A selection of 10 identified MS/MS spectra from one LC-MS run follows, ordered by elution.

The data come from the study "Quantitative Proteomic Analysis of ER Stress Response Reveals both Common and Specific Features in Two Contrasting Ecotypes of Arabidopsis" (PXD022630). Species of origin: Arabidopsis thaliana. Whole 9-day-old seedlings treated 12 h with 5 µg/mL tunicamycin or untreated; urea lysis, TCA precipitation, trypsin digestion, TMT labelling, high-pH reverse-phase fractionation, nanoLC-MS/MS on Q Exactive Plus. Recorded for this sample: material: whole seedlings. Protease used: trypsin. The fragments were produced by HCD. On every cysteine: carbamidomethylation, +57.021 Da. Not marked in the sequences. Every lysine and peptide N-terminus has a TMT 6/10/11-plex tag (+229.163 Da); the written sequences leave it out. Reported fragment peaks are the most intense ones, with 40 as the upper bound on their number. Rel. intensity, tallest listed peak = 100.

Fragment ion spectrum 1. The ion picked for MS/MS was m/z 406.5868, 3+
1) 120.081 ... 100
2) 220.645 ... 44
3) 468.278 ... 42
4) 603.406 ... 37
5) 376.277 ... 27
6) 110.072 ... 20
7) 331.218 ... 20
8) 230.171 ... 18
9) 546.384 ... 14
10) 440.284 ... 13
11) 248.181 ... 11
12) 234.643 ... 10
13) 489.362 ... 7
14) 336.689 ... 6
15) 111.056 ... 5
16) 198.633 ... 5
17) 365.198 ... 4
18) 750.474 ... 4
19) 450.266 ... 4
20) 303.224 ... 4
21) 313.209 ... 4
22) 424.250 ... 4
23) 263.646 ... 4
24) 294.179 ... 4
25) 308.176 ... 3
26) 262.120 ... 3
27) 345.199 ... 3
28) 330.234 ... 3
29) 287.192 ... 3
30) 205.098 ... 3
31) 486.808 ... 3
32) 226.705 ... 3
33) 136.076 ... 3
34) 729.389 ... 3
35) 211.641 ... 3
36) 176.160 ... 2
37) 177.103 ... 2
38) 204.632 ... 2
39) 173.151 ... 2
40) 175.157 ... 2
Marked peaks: [(376.277, "y(1) +K"), (489.362, "y(2) +L"), (546.384, "y(3) +G"), (603.406, "y(4) +G"), (750.474, "y(5) +F"), (331.218, "b(1) +T"), (468.278, "b(2) +H"), (234.643, "b(2) 2+"), (308.176, "b(3) 2+ +F"), (336.689, "b(4) 2+ +G"), (729.389, "b(5) +G"), (365.198, "b(5) 2+"), (450.266, "b(2)-H2O"), (303.224, "a(1)"), (440.284, "a(2)"), (177.103, "internal FG-CO"), (205.098, "internal FG"), (262.120, "internal FGG"), (110.072, "imm(H)"), (120.081, "imm(F)"), (230.171, "intact tag")]
Hits:
#1 THFGGLK, probable
Chemical formula: C51[13C]8H94N12[15N]2O13 | Explained intensity: 76% | Protein's organism: Arabidopsis thaliana

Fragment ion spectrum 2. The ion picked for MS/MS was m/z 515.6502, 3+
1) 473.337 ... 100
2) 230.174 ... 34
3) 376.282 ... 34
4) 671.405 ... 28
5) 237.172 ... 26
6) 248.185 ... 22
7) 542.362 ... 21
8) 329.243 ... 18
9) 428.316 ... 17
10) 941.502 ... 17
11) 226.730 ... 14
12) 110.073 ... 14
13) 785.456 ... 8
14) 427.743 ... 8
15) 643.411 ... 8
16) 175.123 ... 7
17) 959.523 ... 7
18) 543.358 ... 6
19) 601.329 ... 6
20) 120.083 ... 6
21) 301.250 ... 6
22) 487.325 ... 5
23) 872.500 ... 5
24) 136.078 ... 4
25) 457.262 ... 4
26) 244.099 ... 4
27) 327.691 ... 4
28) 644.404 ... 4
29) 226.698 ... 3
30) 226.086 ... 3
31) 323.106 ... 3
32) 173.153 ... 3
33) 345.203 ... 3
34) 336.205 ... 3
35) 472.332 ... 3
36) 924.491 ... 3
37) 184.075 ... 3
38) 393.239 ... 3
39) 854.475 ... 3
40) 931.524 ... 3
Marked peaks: [(376.282, "y(1) +K"), (473.337, "y(2) +P"), (237.172, "y(2) 2+"), (329.243, "b(1) +V"), (428.316, "b(2) +V"), (542.362, "b(3) +N"), (671.405, "b(4) +E"), (785.456, "b(5) +N"), (872.500, "b(6) +S"), (959.523, "b(7) +S"), (854.475, "b(6)-H2O"), (941.502, "b(7)-H2O"), (301.250, "a(1)"), (643.411, "a(4)"), (931.524, "a(7)"), (226.086, "internal NE-H2O"), (244.099, "internal NE"), (230.174, "intact tag"), (543.358, "b(3) M+1"), (644.404, "a(4) M+1")]
Hits:
#1 VVNENSSLPK, secure
Chemical formula: C62[13C]8H119N15[15N]2O21 | Explained intensity: 74%

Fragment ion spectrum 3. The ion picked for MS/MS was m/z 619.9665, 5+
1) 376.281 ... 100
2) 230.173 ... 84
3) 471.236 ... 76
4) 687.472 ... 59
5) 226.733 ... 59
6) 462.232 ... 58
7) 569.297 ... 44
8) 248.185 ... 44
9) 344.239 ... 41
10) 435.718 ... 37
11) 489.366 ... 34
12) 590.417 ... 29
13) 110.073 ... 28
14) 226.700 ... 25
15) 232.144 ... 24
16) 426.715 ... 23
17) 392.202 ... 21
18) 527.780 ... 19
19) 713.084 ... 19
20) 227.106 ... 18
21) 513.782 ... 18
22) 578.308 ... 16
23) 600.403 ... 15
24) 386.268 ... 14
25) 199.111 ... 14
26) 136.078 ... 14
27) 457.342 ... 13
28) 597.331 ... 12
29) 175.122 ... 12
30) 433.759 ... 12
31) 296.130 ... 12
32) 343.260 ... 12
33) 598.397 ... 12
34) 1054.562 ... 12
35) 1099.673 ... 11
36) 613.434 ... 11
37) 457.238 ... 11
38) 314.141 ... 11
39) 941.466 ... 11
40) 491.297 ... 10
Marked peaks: [(376.281, "y(1) +K"), (489.366, "y(2) +L"), (590.417, "y(3) +T"), (687.472, "y(4) +P"), (344.239, "y(4) 2+"), (1099.673, "y(8)"), (597.331, "b(3) +ETH"), (392.202, "b(5) 2+ +GE"), (435.718, "b(6) 2+ +S"), (941.466, "b(7) +A"), (471.236, "b(7) 2+"), (1054.562, "b(8) +I"), (527.780, "b(8) 2+"), (578.308, "b(9) 2+ +T"), (426.715, "b(6)-H2O 2+"), (462.232, "b(7)-H2O 2+"), (569.297, "b(9)-H2O 2+"), (199.111, "internal PT"), (227.106, "internal PE"), (296.130, "internal PES-H2O"), (314.141, "internal PES"), (457.342, "internal VK"), (613.434, "internal GVVK"), (110.073, "imm(H)"), (230.173, "intact tag")]
Hits:
#1 ETHGESAITQTGVVKPESVPTLK, secure
Chemical formula: C128[13C]12H234N31[15N]3O43 | Explained intensity: 72%

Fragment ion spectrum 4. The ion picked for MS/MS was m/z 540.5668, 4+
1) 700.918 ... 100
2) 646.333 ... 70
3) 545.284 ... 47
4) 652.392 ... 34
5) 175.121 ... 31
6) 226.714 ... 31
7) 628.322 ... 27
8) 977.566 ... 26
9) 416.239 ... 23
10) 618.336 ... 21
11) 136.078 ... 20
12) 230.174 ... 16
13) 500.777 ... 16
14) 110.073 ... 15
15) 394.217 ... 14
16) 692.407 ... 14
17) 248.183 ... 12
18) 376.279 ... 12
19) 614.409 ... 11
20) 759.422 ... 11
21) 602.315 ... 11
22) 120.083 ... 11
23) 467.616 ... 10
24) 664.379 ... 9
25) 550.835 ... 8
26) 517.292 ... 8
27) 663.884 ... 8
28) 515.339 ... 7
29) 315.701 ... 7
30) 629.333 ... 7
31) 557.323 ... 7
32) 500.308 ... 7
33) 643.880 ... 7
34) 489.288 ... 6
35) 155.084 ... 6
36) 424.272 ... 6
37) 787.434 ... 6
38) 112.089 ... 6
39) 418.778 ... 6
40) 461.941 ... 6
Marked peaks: [(175.121, "y(1) +R"), (515.339, "y(4) +NLL"), (614.409, "y(5) +V"), (977.566, "y(8) +PHE"), (489.288, "y(8) 2+"), (652.392, "y(11) 2+ +GLR"), (700.918, "y(12) 2+ +P"), (467.616, "y(12) 3+"), (416.239, "b(2) +AD"), (545.284, "b(3) +E"), (646.333, "b(4) +T"), (759.422, "b(5) +I"), (643.880, "y(11)-NH3 2+"), (692.407, "y(12)-NH3 2+"), (628.322, "b(4)-H2O"), (517.292, "a(3)"), (618.336, "a(4)"), (155.084, "internal PG"), (424.272, "internal PGLR"), (110.073, "imm(H)"), (112.089, "imm(R-NH3)"), (230.174, "intact tag"), (629.333, "b(4)-H2O M+1")]
Hits:
#1 ADETIPGLRPHEVNLLR, secure
Chemical formula: C92[13C]4H160N27[15N]O28 | Explained intensity: 73%

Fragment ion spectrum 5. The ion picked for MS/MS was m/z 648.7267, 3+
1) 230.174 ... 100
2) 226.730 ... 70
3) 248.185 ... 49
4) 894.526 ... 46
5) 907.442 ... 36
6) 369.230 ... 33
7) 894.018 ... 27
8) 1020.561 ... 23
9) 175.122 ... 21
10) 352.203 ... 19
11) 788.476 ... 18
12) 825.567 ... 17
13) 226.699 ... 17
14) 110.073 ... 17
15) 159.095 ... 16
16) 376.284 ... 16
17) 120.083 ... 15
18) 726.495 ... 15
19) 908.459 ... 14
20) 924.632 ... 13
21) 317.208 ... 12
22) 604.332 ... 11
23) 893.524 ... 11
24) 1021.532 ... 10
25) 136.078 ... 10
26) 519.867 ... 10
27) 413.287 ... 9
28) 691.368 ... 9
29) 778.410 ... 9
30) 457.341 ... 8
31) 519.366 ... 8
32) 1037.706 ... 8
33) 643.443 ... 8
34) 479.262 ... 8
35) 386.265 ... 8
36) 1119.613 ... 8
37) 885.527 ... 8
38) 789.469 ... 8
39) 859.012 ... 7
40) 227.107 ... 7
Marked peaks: [(175.122, "y(1) +R"), (369.230, "y(3) +PP"), (726.495, "y(4) +K"), (825.567, "y(5) +V"), (413.287, "y(5) 2+"), (924.632, "y(6) +V"), (1037.706, "y(7) +L"), (519.366, "y(7) 2+"), (317.208, "b(1) +S"), (604.332, "b(3) +WT"), (691.368, "b(4) +S"), (778.410, "b(5) +S"), (907.442, "b(6) +E"), (1119.613, "b(8) +LV"), (788.476, "b(10) 2+ +VK"), (885.527, "b(12) 2+ +PP"), (352.203, "y(3)-NH3"), (159.095, "imm(W)"), (230.174, "intact tag"), (519.867, "y(7) 2+ M+1"), (908.459, "b(6) M+1")]
Hits:
#1 SWTSSELVVKPPR, secure
Chemical formula: C83[13C]8H148N20[15N]2O24 | Explained intensity: 52%

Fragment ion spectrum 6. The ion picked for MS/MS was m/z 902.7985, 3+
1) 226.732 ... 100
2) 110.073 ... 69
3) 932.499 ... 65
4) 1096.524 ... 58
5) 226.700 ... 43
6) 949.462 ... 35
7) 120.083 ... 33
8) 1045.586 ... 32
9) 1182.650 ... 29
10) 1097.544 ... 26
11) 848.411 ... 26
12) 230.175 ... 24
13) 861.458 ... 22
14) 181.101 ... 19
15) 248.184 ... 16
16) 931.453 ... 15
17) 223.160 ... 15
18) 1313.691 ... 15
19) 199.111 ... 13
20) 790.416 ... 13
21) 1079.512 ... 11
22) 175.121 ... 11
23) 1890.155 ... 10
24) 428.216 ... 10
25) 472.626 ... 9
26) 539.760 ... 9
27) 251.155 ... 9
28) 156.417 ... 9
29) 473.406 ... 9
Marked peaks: [(175.121, "y(1) +R"), (790.416, "y(7)"), (861.458, "y(8) +A"), (932.499, "y(9) +A"), (1045.586, "y(10) +I"), (1182.650, "y(11) +H"), (1313.691, "y(12) +M"), (848.411, "b(6)"), (949.462, "b(7) +T"), (1096.524, "b(8) +F"), (931.453, "b(7)-H2O"), (1079.512, "b(8)-NH3"), (181.101, "internal PT-H2O"), (199.111, "internal PT"), (223.160, "internal HI-CO"), (251.155, "internal HI"), (110.073, "imm(H)"), (120.083, "imm(F)"), (230.175, "intact tag"), (1097.544, "b(8) M+1")]
Hits:
#1 SQSSNDTFPTVMHIAAATEINSR, probable
Chemical formula: C111[13C]4H185N32[15N]O40S | Explained intensity: 72%

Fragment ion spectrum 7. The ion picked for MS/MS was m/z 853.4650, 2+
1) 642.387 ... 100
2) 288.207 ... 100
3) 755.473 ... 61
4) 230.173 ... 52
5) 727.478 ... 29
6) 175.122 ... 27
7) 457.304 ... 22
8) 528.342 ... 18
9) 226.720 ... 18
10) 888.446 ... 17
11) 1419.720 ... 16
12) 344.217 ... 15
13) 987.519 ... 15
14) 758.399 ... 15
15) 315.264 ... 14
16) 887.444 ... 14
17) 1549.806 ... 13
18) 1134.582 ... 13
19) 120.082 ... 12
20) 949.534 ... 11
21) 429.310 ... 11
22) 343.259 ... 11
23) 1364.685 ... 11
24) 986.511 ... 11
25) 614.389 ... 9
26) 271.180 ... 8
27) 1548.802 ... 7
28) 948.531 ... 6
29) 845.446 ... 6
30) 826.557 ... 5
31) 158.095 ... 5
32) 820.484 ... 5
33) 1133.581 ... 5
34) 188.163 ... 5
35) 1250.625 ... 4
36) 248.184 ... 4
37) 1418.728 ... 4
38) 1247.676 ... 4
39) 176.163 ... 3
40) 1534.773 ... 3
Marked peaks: [(175.122, "y(1) +R"), (288.207, "y(2) +I"), (948.531, "y(8)"), (343.259, "b(1) +I"), (457.304, "b(2) +N"), (758.399, "b(5) +GED"), (887.444, "b(6) +E"), (986.511, "b(7) +V"), (1133.581, "b(8) +F"), (1418.728, "b(11) +IGD"), (158.095, "y(1)-NH3"), (271.180, "y(2)-NH3"), (315.264, "a(1)"), (429.310, "a(2)"), (120.082, "imm(F)"), (230.173, "intact tag")]
Hits:
#1 INGEDEVFIGDIR, secure
Chemical formula: C72[13C]4H121N18[15N]O25 | Explained intensity: 45%

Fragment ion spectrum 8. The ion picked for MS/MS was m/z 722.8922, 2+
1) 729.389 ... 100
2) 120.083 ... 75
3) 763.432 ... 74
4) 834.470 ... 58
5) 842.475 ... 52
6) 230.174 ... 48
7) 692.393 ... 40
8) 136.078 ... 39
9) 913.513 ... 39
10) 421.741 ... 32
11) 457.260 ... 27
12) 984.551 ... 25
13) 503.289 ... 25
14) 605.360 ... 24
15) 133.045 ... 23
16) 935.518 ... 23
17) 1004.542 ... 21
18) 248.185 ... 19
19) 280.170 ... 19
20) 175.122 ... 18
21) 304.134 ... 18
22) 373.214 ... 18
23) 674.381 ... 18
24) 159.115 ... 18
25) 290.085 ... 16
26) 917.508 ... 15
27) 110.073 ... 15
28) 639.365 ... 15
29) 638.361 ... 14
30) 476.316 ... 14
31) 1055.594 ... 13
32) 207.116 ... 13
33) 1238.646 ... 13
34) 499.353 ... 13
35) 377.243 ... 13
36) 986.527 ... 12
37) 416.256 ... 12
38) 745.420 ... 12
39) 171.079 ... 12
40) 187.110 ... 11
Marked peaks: [(377.243, "b(1) +F"), (476.316, "b(2) +V"), (605.360, "b(3) +E"), (692.393, "b(4) +S"), (763.432, "b(5) +A"), (834.470, "b(6) +A"), (935.518, "b(7) +T"), (674.381, "b(4)-H2O"), (745.420, "b(5)-H2O"), (917.508, "b(7)-H2O"), (1004.542, "b(8)-H2O"), (1238.646, "b(10)-H2O"), (120.083, "imm(F)"), (230.174, "intact tag")]
Hits:
#1 FVESAATSFSVA, secure
Chemical formula: C63[13C]4H102N13[15N]O21 | Explained intensity: 42%

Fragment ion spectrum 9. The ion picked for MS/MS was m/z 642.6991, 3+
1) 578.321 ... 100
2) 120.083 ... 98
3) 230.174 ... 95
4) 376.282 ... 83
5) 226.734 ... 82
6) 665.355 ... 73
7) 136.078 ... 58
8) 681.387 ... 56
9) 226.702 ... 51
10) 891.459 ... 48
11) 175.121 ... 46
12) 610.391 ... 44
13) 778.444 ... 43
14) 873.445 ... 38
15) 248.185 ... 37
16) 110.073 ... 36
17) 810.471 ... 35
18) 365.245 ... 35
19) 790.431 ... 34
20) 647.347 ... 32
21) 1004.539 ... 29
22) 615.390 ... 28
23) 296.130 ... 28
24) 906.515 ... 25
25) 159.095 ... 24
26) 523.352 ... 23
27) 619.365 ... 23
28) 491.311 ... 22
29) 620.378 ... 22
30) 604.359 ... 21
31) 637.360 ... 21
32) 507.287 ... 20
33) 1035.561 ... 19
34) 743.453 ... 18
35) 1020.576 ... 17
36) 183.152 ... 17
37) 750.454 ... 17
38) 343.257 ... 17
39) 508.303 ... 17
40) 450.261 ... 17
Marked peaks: [(175.121, "y(1) +R"), (615.390, "y(5)"), (743.453, "y(6) +Q"), (906.515, "y(7) +Y"), (1035.561, "y(8) +E"), (450.261, "b(2) +GY"), (578.321, "b(4) +AG"), (665.355, "b(5) +S"), (778.444, "b(6) +I"), (1020.576, "b(8) +LE"), (647.347, "b(5)-H2O"), (637.360, "a(5)"), (750.454, "a(6)"), (136.078, "imm(Y)"), (230.174, "intact tag")]
Hits:
#1 GYAGSILEYQELVVR, secure
Chemical formula: C85[13C]4H141N20[15N]O26 | Explained intensity: 39%

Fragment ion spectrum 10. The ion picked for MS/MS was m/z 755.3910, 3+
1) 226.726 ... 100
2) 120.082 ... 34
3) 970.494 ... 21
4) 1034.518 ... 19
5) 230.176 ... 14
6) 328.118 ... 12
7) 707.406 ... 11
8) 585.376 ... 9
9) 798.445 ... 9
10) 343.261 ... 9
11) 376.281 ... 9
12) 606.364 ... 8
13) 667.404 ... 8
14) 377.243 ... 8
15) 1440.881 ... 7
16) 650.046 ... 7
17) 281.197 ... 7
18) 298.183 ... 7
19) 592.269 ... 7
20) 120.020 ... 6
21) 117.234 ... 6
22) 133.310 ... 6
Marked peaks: [(667.404, "y(5)"), (798.445, "y(6) +M"), (970.494, "y(8) +GD"), (377.243, "b(1) +F"), (606.364, "b(3) +TQ"), (707.406, "b(4) +T"), (1034.518, "b(7) +PDD"), (328.118, "internal PDD"), (120.082, "imm(F)"), (230.176, "intact tag")]
Hits:
#1 FTQTPDDFIGDMLEHLR, probable
Chemical formula: C98[13C]4H155N24[15N]O31S | Explained intensity: 44%